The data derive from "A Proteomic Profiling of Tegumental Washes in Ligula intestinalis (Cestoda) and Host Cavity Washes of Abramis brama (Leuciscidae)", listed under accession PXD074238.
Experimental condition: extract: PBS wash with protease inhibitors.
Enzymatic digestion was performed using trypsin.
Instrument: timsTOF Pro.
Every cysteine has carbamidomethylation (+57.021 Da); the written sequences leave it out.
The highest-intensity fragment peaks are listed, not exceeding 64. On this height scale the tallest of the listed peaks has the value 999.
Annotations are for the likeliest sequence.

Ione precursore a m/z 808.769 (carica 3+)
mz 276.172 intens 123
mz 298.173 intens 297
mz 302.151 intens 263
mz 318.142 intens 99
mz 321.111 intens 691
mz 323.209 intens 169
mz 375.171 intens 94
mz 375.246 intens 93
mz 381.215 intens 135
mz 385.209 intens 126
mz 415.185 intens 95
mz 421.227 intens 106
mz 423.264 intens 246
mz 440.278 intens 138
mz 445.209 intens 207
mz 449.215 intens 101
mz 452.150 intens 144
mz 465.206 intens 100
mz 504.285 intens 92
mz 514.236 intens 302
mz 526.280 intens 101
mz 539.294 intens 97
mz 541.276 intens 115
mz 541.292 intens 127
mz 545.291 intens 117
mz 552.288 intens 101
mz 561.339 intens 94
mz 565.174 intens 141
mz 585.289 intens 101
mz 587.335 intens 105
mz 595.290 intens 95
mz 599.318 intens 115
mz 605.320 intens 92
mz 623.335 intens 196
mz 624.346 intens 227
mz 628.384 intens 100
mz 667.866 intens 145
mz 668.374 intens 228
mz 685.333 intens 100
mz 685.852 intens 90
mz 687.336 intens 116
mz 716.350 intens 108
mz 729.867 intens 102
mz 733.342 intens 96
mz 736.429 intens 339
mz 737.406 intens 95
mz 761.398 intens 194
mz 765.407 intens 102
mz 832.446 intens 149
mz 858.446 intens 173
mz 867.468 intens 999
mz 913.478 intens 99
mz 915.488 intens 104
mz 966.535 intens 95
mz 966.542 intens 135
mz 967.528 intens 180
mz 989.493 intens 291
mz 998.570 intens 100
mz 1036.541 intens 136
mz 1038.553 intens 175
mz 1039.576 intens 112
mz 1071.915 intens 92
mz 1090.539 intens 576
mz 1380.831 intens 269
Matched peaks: 423.264 y3 +IYK; 623.335 y5 +AE; 736.429 y6 +L; 867.468 y7 +M; 966.535 y8 +V; 667.866 y12 2+; 832.446 y15 2+ +PMT; 302.151 b3 +AMV; 449.215 b4 +F; 761.398 b7 +KPS; 858.446 b8 +P; 989.493 b9 +M; 1090.539 b10 +T; 729.867 b14 2+; 605.320 y5-H2O; 915.488 y17-H2O 2+; 585.289 b11-H2O 2+; 685.852 b13-NH3 2+; 421.227 a4; 298.173 int. TPV; 445.209 int. MLAE; 599.318 int. PVTAVM; 668.374 y12 2+ 13C
Ranked matches:
#1 AMVFKPSPMTPVTAVMLAEIYK | 99%
Mods: none; Formula: C112H182N24O29S3; Calculated monoisotopic mass: 2423.2667 Da; Neutral mass: 2423.285 Da; Termini: one end was not made by the enzyme; Order taken from the database: A1-V3, K5-S7, P11-A14, A18-E19, I20-K22